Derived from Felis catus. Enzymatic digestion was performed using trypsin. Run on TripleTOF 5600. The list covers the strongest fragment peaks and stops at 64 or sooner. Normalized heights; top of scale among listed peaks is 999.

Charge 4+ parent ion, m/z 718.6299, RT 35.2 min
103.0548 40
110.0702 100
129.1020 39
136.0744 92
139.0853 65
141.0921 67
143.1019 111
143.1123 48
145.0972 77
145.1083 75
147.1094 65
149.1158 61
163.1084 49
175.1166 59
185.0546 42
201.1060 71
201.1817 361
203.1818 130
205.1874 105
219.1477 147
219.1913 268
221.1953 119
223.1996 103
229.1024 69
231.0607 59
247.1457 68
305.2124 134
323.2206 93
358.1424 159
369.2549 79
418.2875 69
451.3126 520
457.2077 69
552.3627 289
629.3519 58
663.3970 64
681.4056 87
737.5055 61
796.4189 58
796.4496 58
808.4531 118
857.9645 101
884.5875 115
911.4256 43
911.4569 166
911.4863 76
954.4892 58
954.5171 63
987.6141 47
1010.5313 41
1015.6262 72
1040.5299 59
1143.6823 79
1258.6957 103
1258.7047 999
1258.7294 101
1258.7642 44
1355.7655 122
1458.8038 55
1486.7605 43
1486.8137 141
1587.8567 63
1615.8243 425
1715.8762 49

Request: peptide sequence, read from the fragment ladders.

Precursor record: m/z 718.6299 | charge 4+ | neutral mass 2870.490 Da.

In the y series, reading runs from the C-terminus and begins at water plus a proton (19.018):
y1 451.3126: +432.2948 = K(+304.21)
y2 552.3627: +101.0501 = T
y3 681.4056: +129.0429 = E
y4 796.4496: +115.0440 = D
y5 911.4569: +115.0073 = D
y6 1010.5313: +99.0744 = V
Difference between MH+ and the last y ion: 1860.97 = a stretch that the mass alone does not identify

b ions, from the N-terminus, starting at a proton (1.007):
b1 737.5055: +736.4982 = K(+304.21) with the terminal +304.21
b2 884.5875: +147.0820 = F
b3 1015.6262: +131.0387 = M
b4 1143.6823: +128.0561 = Q
b5 1258.7047: +115.0224 = D
b6 1355.7655: +97.0608 = P
b7 1486.8137: +131.0482 = M

Given the precursor mass, the b ion at 1486.8137 and the y ion at 1010.5313 break bonds that are 375.16 apart: a stretch that the mass alone does not identify

These steps get as far as [iTRAQ8plex]-K[iTRAQ8plex]FMQDPM[375.16 Da]VDDETK[iTRAQ8plex], leaving the gaps open.

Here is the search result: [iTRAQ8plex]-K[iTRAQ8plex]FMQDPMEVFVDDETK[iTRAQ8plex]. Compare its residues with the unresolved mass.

375.16 Da is EVF, whose residues add up to 375.179.
The peptide's calculated mass is 2870.496 Da.

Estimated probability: 99%
Explained peaks:
* 201.1060 = int(PM-CO)
* 219.1477 = int(VF-CO)
* 229.1024 = int(PM)
* 231.0607 = int(DD)
* 247.1457 = int(VF)
* 305.2124 = intact tag
* 358.1424 = int(PME)
* 369.2549 = b1 2+
* 451.3126 = y1
* 457.2077 = int(PMEV)
* 552.3627 = y2
* 663.3970 = y3-H2O
* 681.4056 = y3
* 737.5055 = b1
* 796.4496 = y4
* 857.9645 = b9 2+
* 884.5875 = b2
* 911.4569 = y5
* 987.6141 = a3
* 1010.5313 = y6
* 1015.6262 = b3
* 1143.6823 = b4
* 1258.7047 = b5
* 1355.7655 = b6
* 1458.8038 = a7
* 1486.8137 = b7
* 1587.8567 = a8
* 1615.8243 = b8